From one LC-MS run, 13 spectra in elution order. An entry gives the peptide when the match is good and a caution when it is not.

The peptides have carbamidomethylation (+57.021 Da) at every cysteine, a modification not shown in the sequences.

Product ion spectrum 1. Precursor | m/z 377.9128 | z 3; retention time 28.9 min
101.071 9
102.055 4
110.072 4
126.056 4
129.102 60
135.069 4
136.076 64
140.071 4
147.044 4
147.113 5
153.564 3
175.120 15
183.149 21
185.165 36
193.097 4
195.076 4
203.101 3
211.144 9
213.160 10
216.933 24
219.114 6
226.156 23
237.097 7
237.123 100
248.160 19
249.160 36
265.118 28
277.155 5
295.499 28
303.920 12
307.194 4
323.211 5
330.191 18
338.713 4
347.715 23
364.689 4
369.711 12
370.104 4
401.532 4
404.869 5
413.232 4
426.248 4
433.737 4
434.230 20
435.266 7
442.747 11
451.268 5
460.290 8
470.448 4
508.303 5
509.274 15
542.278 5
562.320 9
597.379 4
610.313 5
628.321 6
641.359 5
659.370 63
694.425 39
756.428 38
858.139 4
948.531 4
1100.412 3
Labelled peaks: y1 147.113, y6 694.425, y6++ 347.715, y8++ 460.290, y8+++ 307.194, b2 213.160, y1-H2O 129.102, y2-H2O 226.156, b4-NH3++ 211.144, a2 185.165, imm(Q) 101.071
Sequences that fit:
1. IVPKPPQKPK [90%]
Bond coverage: 3 of 9
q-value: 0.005
Protein: ABI family member 3 binding protein (Abi3bp, A0A338P6S8)

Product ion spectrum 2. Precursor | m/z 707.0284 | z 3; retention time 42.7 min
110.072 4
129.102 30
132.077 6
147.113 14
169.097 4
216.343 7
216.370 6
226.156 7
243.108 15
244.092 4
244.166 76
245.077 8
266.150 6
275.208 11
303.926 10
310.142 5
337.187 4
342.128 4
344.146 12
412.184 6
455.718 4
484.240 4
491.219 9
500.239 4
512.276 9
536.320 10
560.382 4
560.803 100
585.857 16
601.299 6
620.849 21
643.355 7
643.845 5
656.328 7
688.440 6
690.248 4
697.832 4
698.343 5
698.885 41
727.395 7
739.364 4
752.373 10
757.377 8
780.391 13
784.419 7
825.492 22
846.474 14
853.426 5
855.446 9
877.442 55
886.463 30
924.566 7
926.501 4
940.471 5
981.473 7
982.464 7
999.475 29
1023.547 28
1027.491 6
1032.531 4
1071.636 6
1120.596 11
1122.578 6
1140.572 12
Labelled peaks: y1 147.113, y2 244.166, y7 727.395, y8 784.419, y10 926.501, y11 1023.547, y11++ 512.276, y12 1120.596, y12++ 560.803, b2 243.108, b5 601.299, b6 698.343, b9 999.475, b9++ 500.239, y1-H2O 129.102, y2-H2O 226.156, b8-H2O++ 455.718, b9-H2O 981.473, int. AP 169.097, int. APP 266.150, int. APPA 337.187, int. KEPE 484.240
Sequences that fit:
1. NQTKEPETAPPAAGPVATDPK [99%]
Bond coverage: 10 of 20
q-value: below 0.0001
Probable co-eluting peptide: EDVFVHQTAIKK/2 at m/z 707.89, with b2 245.077, y2 275.208, b3 344.146, y6 688.440, y7 825.492, y8 924.566, y9 1071.636, b10 1140.572

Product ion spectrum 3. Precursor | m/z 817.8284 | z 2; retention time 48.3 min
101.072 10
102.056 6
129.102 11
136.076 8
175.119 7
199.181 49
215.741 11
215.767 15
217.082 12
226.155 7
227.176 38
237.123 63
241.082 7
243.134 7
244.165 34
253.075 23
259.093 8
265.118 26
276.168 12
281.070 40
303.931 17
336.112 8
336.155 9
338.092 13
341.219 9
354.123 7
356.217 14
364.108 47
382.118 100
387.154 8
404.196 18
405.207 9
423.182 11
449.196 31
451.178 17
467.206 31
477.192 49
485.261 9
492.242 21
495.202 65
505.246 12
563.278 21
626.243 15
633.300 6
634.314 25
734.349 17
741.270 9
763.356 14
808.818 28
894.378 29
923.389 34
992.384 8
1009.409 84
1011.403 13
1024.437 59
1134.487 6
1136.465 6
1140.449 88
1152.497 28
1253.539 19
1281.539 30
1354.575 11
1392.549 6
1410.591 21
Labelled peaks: y8 992.384, b2 265.118, b3 336.155, b4 423.182, y2-H2O 217.082, a2 237.123, precursor-H2O++ 808.818, imm(Q) 101.072, imm(E) 102.056, imm(Y) 136.076
Sequences that fit:
1. TYASGYAHYEEQES [90%]
Bond coverage: 4 of 13
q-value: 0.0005
Protein: Zinc finger protein 330 (Znf330, Q922H9)

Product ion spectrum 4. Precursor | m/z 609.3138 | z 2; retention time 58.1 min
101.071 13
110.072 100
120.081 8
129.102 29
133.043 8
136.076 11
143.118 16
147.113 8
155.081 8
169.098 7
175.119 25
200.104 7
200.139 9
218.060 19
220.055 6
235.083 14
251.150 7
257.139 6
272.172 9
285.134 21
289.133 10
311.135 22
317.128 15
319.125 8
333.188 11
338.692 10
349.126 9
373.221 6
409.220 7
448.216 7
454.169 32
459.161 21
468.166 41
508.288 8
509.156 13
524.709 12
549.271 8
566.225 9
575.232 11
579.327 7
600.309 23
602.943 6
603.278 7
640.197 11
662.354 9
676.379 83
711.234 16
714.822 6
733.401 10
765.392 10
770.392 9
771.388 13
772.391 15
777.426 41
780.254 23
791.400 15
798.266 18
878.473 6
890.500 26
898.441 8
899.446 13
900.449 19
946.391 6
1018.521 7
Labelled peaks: y1 147.113, y4 549.271, y5 662.354, y6 791.400, y8 1018.521, b2 200.104, y1-H2O 129.102, b3-NH3 311.135, b4-H2O 409.220, a1 101.071, precursor-H2O++ 600.309, imm(C(cam)) 133.043
Sequences that fit:
1. QAQVEICELK [90%]
Bond coverage: 5 of 9
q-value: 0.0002
Protein: Golgb1 protein (Golgb1, B2RWW2)

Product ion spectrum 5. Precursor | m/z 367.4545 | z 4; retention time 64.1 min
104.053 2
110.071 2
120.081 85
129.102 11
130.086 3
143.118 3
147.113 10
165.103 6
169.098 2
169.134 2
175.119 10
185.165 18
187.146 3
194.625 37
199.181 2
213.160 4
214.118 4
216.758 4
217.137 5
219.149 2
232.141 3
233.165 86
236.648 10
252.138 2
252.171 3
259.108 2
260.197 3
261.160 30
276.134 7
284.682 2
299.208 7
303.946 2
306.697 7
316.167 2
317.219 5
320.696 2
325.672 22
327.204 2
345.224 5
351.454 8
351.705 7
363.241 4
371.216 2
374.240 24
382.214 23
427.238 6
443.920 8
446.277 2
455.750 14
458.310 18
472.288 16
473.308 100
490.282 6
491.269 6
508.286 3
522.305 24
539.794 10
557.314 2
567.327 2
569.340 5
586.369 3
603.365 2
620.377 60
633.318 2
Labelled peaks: y1 175.119, y3++ 194.625, y3+++ 130.086, y4++ 252.138, y5++ 325.672, y6++ 382.214, y7++ 455.750, y8++ 491.269, y9++ 539.794, b5 557.314, b3-H2O 371.216, precursor-CH4SO++++ 351.454, int. PAF 316.167, imm(M) 104.053, imm(F) 120.081, precursor-CH4SO++++ M+1 351.705
Sequences that fit:
1. M(+15.99)LKPAFIFDGRR [99%]
Bond coverage: 8 of 11
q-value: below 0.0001
Protein: UDP-glucose 6-dehydrogenase (Ugdh, O70475)

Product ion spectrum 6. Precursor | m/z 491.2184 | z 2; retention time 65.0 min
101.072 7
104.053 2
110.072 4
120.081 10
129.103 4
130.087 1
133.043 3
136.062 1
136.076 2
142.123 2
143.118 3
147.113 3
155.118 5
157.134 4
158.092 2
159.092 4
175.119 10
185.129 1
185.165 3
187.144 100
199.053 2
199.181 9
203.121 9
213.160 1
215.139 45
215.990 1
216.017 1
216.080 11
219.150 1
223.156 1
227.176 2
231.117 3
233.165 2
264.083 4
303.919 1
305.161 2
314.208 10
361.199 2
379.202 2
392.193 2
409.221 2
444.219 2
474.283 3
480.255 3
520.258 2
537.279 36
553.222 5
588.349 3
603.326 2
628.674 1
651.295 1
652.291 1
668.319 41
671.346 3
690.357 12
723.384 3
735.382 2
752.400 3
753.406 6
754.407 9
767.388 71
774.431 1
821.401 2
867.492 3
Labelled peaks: y1 175.119, y2 361.199, y3 474.283, y4 603.326, y5 690.357, y6 821.401, y1-NH3 158.092, a1 133.043, a2 264.083, imm(M) 104.053, imm(W) 159.092
Sequences that fit:
1. CMSELWR [90%]
Bond coverage: 6 of 6
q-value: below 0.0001
Protein: BAR/IMD domain-containing adapter protein 2-like 2 (Baiap2l2, Q80Y61)
Probable co-eluting peptide: RTGELNFVSCMR/3 at m/z 490.57, with b4 444.219, y4 553.222, y5 652.291, b6 671.346

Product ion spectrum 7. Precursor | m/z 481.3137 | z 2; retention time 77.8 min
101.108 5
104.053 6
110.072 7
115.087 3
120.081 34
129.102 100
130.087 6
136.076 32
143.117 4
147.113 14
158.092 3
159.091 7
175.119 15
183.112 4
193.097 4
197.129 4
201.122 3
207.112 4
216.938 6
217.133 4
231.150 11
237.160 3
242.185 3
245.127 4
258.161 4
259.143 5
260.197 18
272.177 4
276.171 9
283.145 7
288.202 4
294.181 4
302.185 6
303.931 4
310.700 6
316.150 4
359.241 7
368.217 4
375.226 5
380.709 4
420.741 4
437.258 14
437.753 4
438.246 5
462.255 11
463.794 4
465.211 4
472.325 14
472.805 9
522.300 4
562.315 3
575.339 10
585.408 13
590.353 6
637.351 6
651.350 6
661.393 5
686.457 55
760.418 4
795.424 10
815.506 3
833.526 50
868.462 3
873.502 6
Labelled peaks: y1 175.119, y2 288.202, y3 359.241, y4 472.325, y5 585.408, y6 686.457, y7 833.526, b2 276.171, y1-NH3 158.092, b2-H2O 258.161, b2-NH3 259.143, a1 101.108, precursor-NH3++ 472.805, imm(F) 120.081
Sequences that fit:
1. KFTLLALR [99%]
Bond coverage: 7 of 7
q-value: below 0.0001
Protein: Cytochrome P450 2S1 (Cyp2s1, Q9DBX6)
Probable co-eluting peptide: KKFPFGYISDLK/3 at m/z 481.61, with y1 147.113, y2 260.197, y3 375.226, y4 462.255, y5 575.339, y7 795.424

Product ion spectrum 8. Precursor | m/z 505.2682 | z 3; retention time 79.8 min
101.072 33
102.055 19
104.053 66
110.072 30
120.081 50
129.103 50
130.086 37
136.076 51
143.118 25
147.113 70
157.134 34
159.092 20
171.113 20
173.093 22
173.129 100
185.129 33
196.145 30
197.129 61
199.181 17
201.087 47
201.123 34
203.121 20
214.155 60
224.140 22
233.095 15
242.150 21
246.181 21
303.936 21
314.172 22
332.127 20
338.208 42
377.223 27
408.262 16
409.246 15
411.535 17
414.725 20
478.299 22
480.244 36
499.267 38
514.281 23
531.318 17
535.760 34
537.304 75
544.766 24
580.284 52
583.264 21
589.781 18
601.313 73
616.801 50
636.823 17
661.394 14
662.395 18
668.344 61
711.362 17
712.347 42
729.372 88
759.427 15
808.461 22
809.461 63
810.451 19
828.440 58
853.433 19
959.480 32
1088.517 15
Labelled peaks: y1 147.113, y2 246.181, y3 377.223, y4 514.281, y5 601.313, y6 729.372, y7 828.440, y7++ 414.725, y8 959.480, y8++ 480.244, y9 1088.517, y9++ 544.766, y10++ 580.284, y11++ 636.823, b2 242.150, y1-H2O 129.103, y1-NH3 130.086, y6-H2O 711.362, y6-NH3 712.347, y9-H2O++ 535.760, b2-H2O 224.140, b3-NH3 338.208, b4-H2O 408.262, b4-NH3 409.246, b5-H2O 537.304, b6-H2O 668.344, a1 101.072, a2 214.155, precursor-H2O+++ 499.267, int. LA-CO 157.134, int. AE-CO 173.093, int. LA 185.129, int. AE 201.087, int. LAE 314.172, int. AEM 332.127, imm(E) 102.055, imm(M) 104.053, imm(H) 110.072
Sequences that fit:
1. QLLAEMVQSHMVK [99%]
Bond coverage: 11 of 12
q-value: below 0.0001
Protein: von Willebrand factor A domain-containing protein 8 (Vwa8, Q8CC88)

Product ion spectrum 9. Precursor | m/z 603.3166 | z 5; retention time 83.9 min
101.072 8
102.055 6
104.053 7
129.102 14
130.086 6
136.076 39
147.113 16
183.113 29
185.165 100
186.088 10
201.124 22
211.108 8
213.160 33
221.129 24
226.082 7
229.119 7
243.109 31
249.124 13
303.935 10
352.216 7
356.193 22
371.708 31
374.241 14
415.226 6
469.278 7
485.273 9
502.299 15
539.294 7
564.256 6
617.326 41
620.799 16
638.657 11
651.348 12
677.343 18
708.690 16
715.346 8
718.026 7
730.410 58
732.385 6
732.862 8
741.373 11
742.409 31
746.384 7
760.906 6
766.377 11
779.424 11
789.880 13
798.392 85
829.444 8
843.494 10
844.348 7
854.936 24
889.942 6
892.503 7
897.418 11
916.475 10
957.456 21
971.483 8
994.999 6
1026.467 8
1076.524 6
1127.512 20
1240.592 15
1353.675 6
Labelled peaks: y1 147.113, y4 374.241, y5 502.299, y6 617.326, y7 730.410, y8 843.494, b2 229.119, y1-H2O 129.102, y1-NH3 130.086, y5-NH3 485.273, b2-H2O 211.108, b5-H2O 539.294, b17-H2O++ 994.999, b18-H2O++ 1076.524, a1 102.055, a2 201.124, int. QGG 243.109, int. QGGL 356.193, imm(Q) 101.072, imm(Y) 136.076
Sequences that fit:
1. EVATRPLTQDLLKHEDCYILDQGGLK [90%]
Bond coverage: 7 of 25
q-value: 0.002
Protein: Villin-1 (Vil1, Q62468)
Probable co-eluting peptide: VINQILTEMDGMSTKK/3 at m/z 603.31, with b2 213.160, y6 651.348, y7 766.377, y8 897.418, y9 1026.467, y10 1127.512, y11 1240.592, y12 1353.675

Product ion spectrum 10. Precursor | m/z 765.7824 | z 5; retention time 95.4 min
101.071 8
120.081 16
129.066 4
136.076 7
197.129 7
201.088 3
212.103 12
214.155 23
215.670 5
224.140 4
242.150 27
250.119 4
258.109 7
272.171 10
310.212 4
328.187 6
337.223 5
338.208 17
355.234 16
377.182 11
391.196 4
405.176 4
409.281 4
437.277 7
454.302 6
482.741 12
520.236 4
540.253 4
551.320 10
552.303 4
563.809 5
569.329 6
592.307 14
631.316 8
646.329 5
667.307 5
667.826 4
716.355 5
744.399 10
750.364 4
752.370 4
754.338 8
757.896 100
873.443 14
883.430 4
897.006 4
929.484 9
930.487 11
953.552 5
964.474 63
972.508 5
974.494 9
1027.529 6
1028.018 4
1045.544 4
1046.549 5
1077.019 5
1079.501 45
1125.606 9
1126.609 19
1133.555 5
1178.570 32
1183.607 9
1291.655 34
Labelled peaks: y5 631.316, y6 744.399, y7 873.443, y8 972.508, y10 1183.607, y10++ 592.307, b2 129.066, b20++ 1077.019, b21++ 1133.555, a2 101.071, imm(F) 120.081, imm(Y) 136.076
Sequences that fit:
1. AGSTALYWACHGGHKDIVEVLFTQPNVELNQQNK [60%]

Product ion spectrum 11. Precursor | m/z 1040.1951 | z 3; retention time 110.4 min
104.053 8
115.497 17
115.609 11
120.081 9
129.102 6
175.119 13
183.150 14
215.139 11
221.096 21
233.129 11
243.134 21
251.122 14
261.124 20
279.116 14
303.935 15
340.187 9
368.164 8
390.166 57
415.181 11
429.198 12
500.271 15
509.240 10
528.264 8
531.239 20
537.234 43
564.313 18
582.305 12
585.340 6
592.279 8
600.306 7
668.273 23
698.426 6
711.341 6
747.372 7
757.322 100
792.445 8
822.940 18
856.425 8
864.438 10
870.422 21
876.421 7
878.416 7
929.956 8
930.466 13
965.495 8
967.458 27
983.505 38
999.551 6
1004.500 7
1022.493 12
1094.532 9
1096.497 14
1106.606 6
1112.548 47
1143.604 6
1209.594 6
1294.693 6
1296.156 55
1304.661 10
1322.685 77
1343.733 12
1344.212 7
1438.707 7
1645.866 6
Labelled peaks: y8 876.421, y24++ 1296.156, y27++ 1438.707, b2 243.134, b4 429.198, b5 528.264, y1-H2O 129.102, a2 215.139, a5 500.271, imm(F) 120.081
Sequences that fit:
1. IEEGVPQFLVLISSGKSDDEVDDSAVELK [60%]

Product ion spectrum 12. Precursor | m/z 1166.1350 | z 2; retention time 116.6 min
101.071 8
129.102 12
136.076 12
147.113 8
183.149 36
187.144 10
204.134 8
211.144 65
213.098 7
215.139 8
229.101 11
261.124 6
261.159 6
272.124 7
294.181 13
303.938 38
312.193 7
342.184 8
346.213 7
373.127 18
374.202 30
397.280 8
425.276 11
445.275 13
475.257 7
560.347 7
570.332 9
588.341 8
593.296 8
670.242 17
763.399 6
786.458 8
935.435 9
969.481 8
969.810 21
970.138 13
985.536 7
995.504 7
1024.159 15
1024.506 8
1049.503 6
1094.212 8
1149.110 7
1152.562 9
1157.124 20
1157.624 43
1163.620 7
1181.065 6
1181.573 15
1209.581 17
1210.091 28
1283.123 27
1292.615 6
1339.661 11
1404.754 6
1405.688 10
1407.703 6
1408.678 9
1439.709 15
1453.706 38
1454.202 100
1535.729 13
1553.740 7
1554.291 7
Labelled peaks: y1 147.113, y5 593.296, y7 763.399, y11 1163.620, y13 1404.754, y1-H2O 129.102, b12-NH3 1339.661, a1 101.071, precursor-H2O++ 1157.124, precursor-NH3++ 1157.624
Sequences that fit:
1. QKAQETLQQLTSVLGLMESVK [90%]
Bond coverage: 5 of 20
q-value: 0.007
Protein: Perilipin-3 (Plin3, Q9DBG5)
Probable co-eluting peptide: LTPLYPMLFGGGQEWNFRPGTENTPMIAGLGK/3 at m/z 1164.92, with y2 204.134, b2 215.139, b3 312.193, b4 425.276, y5 445.275, b5 588.341

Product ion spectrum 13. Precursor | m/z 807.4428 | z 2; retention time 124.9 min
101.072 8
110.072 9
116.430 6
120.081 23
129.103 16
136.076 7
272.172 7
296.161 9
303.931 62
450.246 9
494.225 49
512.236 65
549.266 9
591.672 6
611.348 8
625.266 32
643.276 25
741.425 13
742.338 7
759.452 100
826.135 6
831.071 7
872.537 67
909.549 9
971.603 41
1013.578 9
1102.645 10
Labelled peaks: y3 450.246, y6 759.452, y7 872.537, y8 971.603, y9 1102.645, b3 296.161, b5 512.236, b6 643.276, b7 742.338, b5-H2O 494.225, b6-H2O 625.266, imm(Q) 101.072, imm(F) 120.081
Sequences that fit:
1. (-17.03)-QLADTMVLPVIQFR [90%]
Bond coverage: 6 of 13
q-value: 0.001
Protein: DCC-interacting protein 13-beta (Appl2, Q8K3G9)

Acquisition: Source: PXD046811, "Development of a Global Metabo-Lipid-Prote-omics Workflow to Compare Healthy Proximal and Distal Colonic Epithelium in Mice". This sample is of Mus musculus origin. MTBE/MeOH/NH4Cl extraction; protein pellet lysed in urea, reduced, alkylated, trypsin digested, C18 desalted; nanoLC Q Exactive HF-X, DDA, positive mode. Experimental condition: genotype: wild type; health: healthy. Proteins were subjected to digestion with trypsin. Instrument and fragmentation method: Q Exactive HF-X, HCD.